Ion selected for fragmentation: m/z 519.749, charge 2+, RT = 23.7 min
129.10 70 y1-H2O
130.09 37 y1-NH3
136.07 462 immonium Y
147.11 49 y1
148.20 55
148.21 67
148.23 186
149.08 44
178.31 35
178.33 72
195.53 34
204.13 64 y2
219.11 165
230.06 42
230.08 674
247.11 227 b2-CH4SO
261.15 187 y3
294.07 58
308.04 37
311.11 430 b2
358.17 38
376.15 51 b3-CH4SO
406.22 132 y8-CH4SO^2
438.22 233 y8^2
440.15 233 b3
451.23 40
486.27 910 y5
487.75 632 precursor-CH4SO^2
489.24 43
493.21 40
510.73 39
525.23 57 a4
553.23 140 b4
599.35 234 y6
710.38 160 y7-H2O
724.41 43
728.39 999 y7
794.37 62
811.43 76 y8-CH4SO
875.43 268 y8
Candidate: YM[Oxidation]ELPQGGK
Posterior probability: 0.99
Modified residues: oxidation on M2
Cleavages seen: 7 of 8
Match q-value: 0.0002
Measured neutral mass: 1037.483 Da
Order taken from the database: P5-Q6

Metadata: Organisms in this study: Yarrowia lipolytica and Rhodotorula toruloides. Experimental condition: strain: IFO0880; material: cells; method: label-free data-dependent acquisition, Orbitrap Fusion Lumos. Enzymatic digestion was performed using trypsin. Method used for fragmentation: HCD.